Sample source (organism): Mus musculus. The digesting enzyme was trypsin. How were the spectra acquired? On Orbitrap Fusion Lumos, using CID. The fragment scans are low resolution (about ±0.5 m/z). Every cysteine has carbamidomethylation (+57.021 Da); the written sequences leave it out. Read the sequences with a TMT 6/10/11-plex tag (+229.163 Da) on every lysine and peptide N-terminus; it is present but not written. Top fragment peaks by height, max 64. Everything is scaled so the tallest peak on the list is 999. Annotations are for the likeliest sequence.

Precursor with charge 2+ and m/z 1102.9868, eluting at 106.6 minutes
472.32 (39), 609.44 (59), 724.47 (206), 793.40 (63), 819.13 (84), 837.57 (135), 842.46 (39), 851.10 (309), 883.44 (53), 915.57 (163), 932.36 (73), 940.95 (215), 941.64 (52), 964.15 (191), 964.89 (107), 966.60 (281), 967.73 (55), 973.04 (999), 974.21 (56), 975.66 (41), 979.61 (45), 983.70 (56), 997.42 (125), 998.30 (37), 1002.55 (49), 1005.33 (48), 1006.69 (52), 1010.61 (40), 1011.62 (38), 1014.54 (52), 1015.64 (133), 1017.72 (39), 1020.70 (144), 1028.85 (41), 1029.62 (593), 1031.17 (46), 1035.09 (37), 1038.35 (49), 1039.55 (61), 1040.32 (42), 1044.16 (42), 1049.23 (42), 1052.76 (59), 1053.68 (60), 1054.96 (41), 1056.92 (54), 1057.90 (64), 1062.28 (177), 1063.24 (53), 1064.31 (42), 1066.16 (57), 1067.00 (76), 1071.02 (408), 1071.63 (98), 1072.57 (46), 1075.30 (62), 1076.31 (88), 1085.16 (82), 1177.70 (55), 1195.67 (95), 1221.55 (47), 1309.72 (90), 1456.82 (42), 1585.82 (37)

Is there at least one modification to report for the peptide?
Yes, this peptide carries oxidation on M10.

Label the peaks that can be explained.
472.32 → b2
609.44 → b3
724.47 → b4
837.57 → b5
966.60 → b6
1195.67 → b8
1309.72 → b9
1456.82 → b10
1585.82 → b11
851.10 → b12++
973.04 → b14++
1029.62 → b15++
1221.55 → y10-H2O
1177.70 → b8-H2O
964.15 → b14-H2O++
1020.70 → b15-H2O++
967.73 → b6 isotope

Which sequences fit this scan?
EIHDLEQTNM[Oxidation]EDEDIE 0.99